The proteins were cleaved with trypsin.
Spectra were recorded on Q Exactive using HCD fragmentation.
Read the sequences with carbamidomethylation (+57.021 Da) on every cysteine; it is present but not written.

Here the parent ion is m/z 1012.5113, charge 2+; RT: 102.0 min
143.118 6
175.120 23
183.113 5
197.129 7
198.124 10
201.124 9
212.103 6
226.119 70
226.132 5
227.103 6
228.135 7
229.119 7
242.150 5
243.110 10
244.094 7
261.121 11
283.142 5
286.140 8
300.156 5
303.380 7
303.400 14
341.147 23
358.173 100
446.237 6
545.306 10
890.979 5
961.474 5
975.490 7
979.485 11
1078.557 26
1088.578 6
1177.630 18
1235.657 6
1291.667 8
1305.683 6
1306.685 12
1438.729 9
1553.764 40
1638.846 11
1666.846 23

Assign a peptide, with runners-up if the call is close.
#1 GIDINDLTHVVNFDIPQN (0.99)

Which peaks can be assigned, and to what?
261.12 (y2), 358.17 (y3), 286.14 (b3), 979.49 (b9), 1078.56 (b10), 1177.63 (b11), 1291.67 (b12), 1438.73 (b13), 1553.76 (b14), 1666.85 (b15), 243.11 (y2-H2O), 244.09 (y2-NH3), 341.15 (y3-NH3), 975.49 (y17-NH3++), 961.47 (b9-H2O), 143.12 (a2), 1638.85 (a15), 198.12 (int PQ-CO), 201.12 (int ID-CO), 226.12 (int PQ), 228.14 (int IN), 229.12 (int ID)